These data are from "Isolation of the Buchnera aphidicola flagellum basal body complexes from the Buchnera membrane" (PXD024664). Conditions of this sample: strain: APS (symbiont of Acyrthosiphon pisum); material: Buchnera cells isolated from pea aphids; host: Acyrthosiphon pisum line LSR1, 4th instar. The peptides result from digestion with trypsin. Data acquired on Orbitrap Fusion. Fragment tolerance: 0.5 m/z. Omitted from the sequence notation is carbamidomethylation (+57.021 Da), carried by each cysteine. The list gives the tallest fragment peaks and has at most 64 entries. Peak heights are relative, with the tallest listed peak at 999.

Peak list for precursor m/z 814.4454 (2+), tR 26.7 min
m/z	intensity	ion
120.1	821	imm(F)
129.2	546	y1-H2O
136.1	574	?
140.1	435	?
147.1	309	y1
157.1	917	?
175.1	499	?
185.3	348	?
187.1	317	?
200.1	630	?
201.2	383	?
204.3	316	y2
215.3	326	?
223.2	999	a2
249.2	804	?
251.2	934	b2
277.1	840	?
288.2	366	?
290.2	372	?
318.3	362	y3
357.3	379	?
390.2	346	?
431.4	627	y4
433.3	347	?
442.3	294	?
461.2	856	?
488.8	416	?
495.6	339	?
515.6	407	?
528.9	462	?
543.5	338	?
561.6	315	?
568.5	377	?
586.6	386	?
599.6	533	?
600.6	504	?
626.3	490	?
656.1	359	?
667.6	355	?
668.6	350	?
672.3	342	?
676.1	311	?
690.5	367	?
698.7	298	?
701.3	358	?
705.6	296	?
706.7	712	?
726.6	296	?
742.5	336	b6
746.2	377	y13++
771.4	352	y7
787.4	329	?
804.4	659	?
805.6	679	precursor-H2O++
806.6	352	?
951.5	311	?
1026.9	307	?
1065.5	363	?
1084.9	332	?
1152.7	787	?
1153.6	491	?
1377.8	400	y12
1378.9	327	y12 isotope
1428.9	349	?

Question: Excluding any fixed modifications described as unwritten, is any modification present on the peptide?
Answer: Modifications to report: none.

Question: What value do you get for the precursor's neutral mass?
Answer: Taking the proton mass 1.00728 off the m/z and then multiplying by 2 gives 1626.876 Da.

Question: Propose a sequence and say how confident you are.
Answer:
* HITFDKDNIIINGK, firm, 99%

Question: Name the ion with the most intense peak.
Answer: Assignment for m/z 223.2: a2, i.e. the first 2 residues (HI), charge 1+, minus CO.

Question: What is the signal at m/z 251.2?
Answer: mz=251.2; ion=b2; description=the first 2 residues (HI), charge 1+

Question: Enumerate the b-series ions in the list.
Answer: b2 and b6.